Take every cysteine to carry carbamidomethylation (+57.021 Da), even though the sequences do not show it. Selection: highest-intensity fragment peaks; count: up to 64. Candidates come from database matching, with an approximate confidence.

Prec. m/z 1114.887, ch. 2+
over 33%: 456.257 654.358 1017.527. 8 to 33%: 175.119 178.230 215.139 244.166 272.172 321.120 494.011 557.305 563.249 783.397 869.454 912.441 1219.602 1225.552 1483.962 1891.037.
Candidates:
1. ELES[Phospho]GT[Phospho]EES[Phospho]DEEPTPSPR (likely)
Marked peaks:
| m/z | ion |
|---|---|
| 175.119 | y1 |
| 215.139 | a2 |
| 272.172 | y2 |
| 456.257 | y4 |
| 557.305 | y5 |
| 654.358 | y6 |
| 783.397 | y7 |
| 912.441 | y8 |

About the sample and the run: The sample was obtained from Mus musculus. The sample: strain: C57; material: sensorimotor cortex homogenate; treatment: monomeric alpha-synuclein (control); time: 3 months post-injection; extract: phosphopeptide enrichment (PolyMAC). The protein sample was treated with trypsin for digestion. Fragmentation was carried out by HCD, with Orbitrap Fusion Lumos as the instrument.